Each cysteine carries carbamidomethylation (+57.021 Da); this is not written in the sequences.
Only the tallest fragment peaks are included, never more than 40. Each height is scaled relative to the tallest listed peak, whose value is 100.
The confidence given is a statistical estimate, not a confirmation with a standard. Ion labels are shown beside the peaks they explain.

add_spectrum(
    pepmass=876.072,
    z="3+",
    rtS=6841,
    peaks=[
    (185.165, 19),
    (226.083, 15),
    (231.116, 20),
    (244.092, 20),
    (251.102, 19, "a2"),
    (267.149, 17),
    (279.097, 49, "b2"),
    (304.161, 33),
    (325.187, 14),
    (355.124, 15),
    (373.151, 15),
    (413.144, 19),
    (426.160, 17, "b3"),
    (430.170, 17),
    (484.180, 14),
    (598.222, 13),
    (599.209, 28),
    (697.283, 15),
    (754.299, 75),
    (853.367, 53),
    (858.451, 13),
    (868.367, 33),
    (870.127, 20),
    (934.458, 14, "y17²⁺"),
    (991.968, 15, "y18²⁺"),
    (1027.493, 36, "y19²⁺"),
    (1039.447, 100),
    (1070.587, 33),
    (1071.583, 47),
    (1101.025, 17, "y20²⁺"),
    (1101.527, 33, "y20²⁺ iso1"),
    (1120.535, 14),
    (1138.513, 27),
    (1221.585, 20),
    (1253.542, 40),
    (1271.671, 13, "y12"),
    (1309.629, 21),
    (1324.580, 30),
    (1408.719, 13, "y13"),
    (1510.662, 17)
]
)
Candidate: YDFFADCEGLHGASLNHFVDALK [high, 90%]
PTMs: only the fixed ones
Elemental formula: C119H168N30O36S
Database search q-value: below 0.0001
Observed mass: 2625.194 Da

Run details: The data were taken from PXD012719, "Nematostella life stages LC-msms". Sample origin: Nematostella vectensis. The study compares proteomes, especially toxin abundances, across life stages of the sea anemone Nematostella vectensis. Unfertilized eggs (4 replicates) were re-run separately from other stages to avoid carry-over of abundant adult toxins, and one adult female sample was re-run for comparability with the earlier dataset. For digestion, trypsin was used. The spectra come from Q Exactive, and fragmentation was by HCD.